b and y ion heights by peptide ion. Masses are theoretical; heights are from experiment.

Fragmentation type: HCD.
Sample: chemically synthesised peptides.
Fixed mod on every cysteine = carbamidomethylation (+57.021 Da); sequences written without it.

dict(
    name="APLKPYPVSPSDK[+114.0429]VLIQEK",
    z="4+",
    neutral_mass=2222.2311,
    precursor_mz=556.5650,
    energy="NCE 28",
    moz=np.array([147.113, 169.097, 276.155, 282.181, 315.695, 335.700, 384.226, 404.214, 410.276, 433.760, 477.276, 486.298, 517.298, 518.623, 543.811, 587.327, 607.349, 626.832, 630.382, 635.854, 648.026, 670.392, 679.370, 685.721, 718.072, 728.904, 729.451, 747.901, 777.430, 797.435, 866.513, 907.488, 953.545, 1086.615, 1270.700]),
    ab=np.array([8, 10, 10, 3, 4, 5, 59, 23, 7, 19, 17, 12, 48, 8, 3, 7, 5, 6, 69, 100, 3, 52, 93, 8, 20, 13, 28, 6, 23, 8, 17, 25, 13, 4, 5]),
    annotation=["y1+", "b2+", "y2+", "b3+", "y5++", "b6++", "b7++", "y3+", "b4+", "b8++", "b9++", "y7++", "y4+", "y13+++", "y8++", "y9++", "b16+++", "b12++", "y5+", "y10++", "y16+++", "b6+", "y11++", "y17+++", "y18+++", "y12++", "y6+", "b13++", "y13++", "b14++", "b8+", "y15++", "b9+", "y8+", "y10+"]
)

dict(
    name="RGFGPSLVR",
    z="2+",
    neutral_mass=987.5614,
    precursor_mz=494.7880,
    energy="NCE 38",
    moz=np.array([175.119, 214.130, 274.187, 286.182, 301.656, 361.198, 387.271, 418.220, 474.303, 571.356, 602.305, 628.378, 715.389, 775.446, 814.457, 832.468]),
    ab=np.array([100, 2, 5, 3, 2, 2, 3, 18, 4, 13, 53, 28, 57, 20, 20, 57]),
    annotation=["y1+", "b2+", "y2+", "y5++", "b6++", "b3+", "y3+", "b4+", "y4+", "y5+", "b6+", "y6+", "b7+", "y7+", "b8+", "y8+"]
)

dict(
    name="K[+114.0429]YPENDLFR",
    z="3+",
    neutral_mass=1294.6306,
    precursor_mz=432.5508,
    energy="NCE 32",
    moz=np.array([136.074, 175.119, 218.139, 252.134, 322.187, 406.208, 435.271, 445.722, 503.261, 550.298, 632.304, 664.341, 746.347, 793.384, 861.374, 890.437]),
    ab=np.array([33, 42, 2, 1, 100, 49, 85, 26, 7, 52, 12, 78, 3, 37, 6, 19]),
    annotation=["Imm-Y", "y1+", "y3++", "b3++", "y2+", "b2+", "y3+", "y7++", "b3+", "y4+", "b4+", "y5+", "b5+", "y6+", "b6+", "y7+"]
)

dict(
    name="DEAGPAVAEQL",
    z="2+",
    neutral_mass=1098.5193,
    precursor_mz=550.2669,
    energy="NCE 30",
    moz=np.array([132.102, 245.077, 260.160, 316.114, 373.135, 389.203, 460.240, 541.225, 640.294, 711.331, 727.398, 784.420, 840.373]),
    ab=np.array([75, 100, 75, 28, 16, 13, 22, 41, 63, 27, 25, 11, 10]),
    annotation=["y1+", "b2+", "y2+", "b3+", "b4+", "y3+", "y4+", "b6+", "b7+", "b8+", "y7+", "y8+", "b9+"]
)

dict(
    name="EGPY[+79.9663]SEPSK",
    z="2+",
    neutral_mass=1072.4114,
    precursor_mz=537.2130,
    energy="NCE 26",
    moz=np.array([147.113, 234.145, 331.198, 444.181, 460.240, 472.692, 547.272, 790.302, 887.355]),
    ab=np.array([3, 3, 28, 100, 6, 8, 10, 4, 4]),
    annotation=["y1+", "y2+", "y3+", "y7++", "y4+", "y8++", "y5+", "y6+", "y7+"]
)

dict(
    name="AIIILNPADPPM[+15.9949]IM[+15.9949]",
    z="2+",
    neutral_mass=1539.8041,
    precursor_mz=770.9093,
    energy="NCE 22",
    moz=np.array([166.053, 185.128, 279.137, 298.213, 411.297, 523.225, 524.381, 620.278, 638.424, 735.305, 735.476, 806.342, 806.513, 903.395, 921.540, 1017.438, 1130.522, 1243.606, 1262.681, 1375.765]),
    ab=np.array([11, 3, 16, 21, 37, 5, 30, 100, 41, 11, 1, 2, 4, 70, 26, 20, 6, 2, 6, 3]),
    annotation=["y1+", "b2+", "y2+", "b3+", "b4+", "y4+", "b5+", "y5+", "b6+", "y6+", "b7+", "y7+", "b8+", "y8+", "b9+", "y9+", "y10+", "y11+", "b12+", "b13+"]
)